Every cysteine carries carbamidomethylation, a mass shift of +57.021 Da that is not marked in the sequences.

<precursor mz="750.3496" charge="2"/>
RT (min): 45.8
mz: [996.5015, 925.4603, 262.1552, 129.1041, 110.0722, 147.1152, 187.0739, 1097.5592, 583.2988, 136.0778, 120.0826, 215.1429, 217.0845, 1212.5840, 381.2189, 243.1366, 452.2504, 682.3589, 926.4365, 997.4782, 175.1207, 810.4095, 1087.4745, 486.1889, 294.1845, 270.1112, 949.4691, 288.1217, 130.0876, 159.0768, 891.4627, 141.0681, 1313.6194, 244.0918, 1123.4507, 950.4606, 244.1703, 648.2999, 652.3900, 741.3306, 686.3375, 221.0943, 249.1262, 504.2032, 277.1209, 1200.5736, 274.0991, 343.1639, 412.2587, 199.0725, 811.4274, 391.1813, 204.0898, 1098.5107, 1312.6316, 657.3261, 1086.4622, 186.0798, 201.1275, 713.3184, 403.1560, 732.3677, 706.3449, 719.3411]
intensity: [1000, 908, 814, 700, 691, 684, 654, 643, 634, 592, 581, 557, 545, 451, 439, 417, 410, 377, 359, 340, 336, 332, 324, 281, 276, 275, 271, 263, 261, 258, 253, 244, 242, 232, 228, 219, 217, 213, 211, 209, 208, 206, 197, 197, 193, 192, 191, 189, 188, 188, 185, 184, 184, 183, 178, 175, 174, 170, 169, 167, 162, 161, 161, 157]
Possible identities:
#1 ADTDTADQVMASFK (prob. 0.99)
Mods: none | Backbone bonds with an ion: 11 of 13 | From protein: Alpha-actinin-1 (ACTN1, P12814) | Protein's organism: Homo sapiens | Observed mass: 1498.685 Da | Peptide ends: one end was not made by the enzyme
Assignments: {"996.5015": "y(9)", "925.4603": "y(8)", "129.1041": "y(1)-H2O", "147.1152": "y(1)", "187.0739": "b(2)", "1097.5592": "y(10)", "583.2988": "y(5)", "120.0826": "F immonium", "1212.5840": "y(11)", "381.2189": "y(3)", "452.2504": "y(4)", "682.3589": "y(6)", "486.1889": "b(5)-H2O", "294.1845": "y(2)", "270.1112": "b(3)-H2O", "288.1217": "b(3)", "130.0876": "y(1)-NH3", "159.0768": "a(2)", "1313.6194": "y(12)", "648.2999": "y(12)-H2O 2+", "741.3306": "precursor-H2O 2+", "504.2032": "b(5)", "343.1639": "int. DQV", "657.3261": "y(12) 2+", "403.1560": "b(4)"}

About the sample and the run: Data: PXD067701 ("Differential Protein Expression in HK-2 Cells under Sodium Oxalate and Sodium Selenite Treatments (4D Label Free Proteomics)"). Organism: Homo sapiens. The sample: strain: HK-2; material: cells; treatment: sodium oxalate. The protease used was trypsin. Spectra were acquired by HCD fragmentation; the instrument was Q Exactive.